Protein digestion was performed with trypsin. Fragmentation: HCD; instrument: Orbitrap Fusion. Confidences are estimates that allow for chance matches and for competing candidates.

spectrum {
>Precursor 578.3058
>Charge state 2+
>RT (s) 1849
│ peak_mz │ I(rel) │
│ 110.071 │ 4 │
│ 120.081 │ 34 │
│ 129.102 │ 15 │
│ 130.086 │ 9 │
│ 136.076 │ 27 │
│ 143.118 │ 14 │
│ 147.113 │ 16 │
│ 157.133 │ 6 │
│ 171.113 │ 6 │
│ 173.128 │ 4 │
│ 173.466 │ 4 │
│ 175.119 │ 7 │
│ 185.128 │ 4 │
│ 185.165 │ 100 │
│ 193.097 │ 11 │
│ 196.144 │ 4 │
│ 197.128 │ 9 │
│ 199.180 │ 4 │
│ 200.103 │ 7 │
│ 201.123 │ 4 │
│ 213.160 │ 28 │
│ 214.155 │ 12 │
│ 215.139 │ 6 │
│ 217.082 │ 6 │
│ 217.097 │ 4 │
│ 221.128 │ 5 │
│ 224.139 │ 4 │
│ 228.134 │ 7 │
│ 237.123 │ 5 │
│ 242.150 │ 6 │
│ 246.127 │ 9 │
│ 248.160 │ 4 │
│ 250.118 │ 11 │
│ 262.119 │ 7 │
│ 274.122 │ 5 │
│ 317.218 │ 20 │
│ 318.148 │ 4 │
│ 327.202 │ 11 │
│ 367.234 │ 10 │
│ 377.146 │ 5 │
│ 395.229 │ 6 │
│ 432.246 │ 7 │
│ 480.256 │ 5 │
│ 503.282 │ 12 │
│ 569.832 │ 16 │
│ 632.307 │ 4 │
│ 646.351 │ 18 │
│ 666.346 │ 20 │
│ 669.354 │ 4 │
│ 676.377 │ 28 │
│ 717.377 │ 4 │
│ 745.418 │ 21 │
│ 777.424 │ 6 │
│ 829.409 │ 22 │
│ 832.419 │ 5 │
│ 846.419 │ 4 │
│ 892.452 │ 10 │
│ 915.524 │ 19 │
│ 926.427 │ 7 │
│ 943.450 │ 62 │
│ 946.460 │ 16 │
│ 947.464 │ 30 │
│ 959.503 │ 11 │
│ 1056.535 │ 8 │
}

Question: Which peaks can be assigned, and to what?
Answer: 147.113 [y1 +K], 317.218 [y3 +GI], 432.246 [y4 +D], 503.282 [y5 +A], 666.346 [y6 +Y], 829.409 [y7 +Y], 943.450 [y8 +N], 1056.535 [y9 +I], 213.160 [b2 +VI], 327.202 [b3 +N], 129.102 [y1-H2O], 130.086 [y1-NH3], 926.427 [y8-NH3], 185.165 [a2], 143.118 [internal-GI-CO], 171.113 [internal-GI], 228.134 [internal-IN], 136.076 [Imm-Y]

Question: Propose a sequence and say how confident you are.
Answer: VINYYADGIK
Estimated confidence: secure
Runners-up: -

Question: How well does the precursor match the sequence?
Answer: Compared with the calculated m/z (578.3059), the error amounts to -0.1 ppm.